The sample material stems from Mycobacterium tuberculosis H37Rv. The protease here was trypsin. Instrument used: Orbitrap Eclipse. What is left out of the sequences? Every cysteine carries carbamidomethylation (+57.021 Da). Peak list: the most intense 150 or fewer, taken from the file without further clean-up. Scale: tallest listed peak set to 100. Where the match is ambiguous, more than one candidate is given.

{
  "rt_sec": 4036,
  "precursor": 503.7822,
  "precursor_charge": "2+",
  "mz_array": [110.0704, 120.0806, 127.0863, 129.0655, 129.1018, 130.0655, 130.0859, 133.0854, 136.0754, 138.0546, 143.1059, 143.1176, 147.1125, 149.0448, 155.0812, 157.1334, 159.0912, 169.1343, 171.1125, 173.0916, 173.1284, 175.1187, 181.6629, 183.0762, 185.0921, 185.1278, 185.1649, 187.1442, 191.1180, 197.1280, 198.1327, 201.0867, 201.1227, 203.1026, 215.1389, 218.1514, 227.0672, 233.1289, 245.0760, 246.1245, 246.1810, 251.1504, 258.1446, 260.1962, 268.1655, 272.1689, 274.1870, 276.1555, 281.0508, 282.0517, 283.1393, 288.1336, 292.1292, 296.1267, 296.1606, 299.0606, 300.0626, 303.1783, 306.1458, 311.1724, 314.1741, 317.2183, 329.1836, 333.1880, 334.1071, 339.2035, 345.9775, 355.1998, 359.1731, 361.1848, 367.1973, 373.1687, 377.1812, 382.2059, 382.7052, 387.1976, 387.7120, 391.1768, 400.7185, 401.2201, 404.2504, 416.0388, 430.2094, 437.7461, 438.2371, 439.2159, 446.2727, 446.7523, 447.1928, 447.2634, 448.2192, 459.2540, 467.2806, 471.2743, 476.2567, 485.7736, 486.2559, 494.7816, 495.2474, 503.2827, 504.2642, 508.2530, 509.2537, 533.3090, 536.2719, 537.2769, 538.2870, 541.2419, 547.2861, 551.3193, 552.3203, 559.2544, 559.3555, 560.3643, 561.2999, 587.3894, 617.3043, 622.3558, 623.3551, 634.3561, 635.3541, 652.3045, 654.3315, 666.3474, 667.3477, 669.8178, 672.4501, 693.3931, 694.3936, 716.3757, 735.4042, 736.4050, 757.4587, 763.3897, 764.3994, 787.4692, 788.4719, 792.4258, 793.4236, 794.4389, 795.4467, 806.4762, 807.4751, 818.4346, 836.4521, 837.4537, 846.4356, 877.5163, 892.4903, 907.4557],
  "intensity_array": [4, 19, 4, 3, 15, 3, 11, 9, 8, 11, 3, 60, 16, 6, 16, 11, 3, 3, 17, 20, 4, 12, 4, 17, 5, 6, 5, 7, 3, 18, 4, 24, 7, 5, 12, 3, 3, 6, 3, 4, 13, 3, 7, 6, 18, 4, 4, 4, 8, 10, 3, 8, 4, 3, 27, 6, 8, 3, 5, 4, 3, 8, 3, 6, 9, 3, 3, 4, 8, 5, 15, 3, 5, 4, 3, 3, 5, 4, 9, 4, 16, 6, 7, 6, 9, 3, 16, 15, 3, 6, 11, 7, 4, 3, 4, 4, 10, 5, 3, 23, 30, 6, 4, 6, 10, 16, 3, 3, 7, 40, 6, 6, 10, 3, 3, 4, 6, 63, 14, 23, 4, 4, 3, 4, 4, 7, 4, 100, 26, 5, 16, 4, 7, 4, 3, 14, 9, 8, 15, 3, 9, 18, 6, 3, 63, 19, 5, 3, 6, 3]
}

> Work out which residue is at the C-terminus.
The residue is lysine (K).

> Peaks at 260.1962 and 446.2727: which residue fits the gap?
For a gap of 186.0765, the match is tryptophan (W), with residue mass 186.0793.

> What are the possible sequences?
1. AVTTTSWLK 99%

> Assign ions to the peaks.
836.4521 [y7], 143.1176 [a2], 634.3561 [y5], 837.4537 [y7 isotope], 171.1125 [b2], 147.1125 [y1], 446.2727 [y3], 735.4042 [y6], 129.1018 [y1-H2O], 130.0859 [y1-NH3], 459.2540 [y8-H2O^2], 533.3090 [y4], 260.1962 [y2], 494.7816 [precursor-H2O^2], 635.3541 [y5 isotope], 355.1998 [b4-H2O], 736.4050 [y6 isotope], 159.0912 [immonium W], 818.4346 [y7-H2O]
Looks chimeric with: EAIAAFSAVK (2+, m/z 503.78): 201.0867 [b2], 246.1810 [y2], 317.2183 [y3], 404.2504 [y4], 551.3193 [y5], 622.3558 [y6], 693.3931 [y7], 806.4762 [y8], 877.5163 [y9]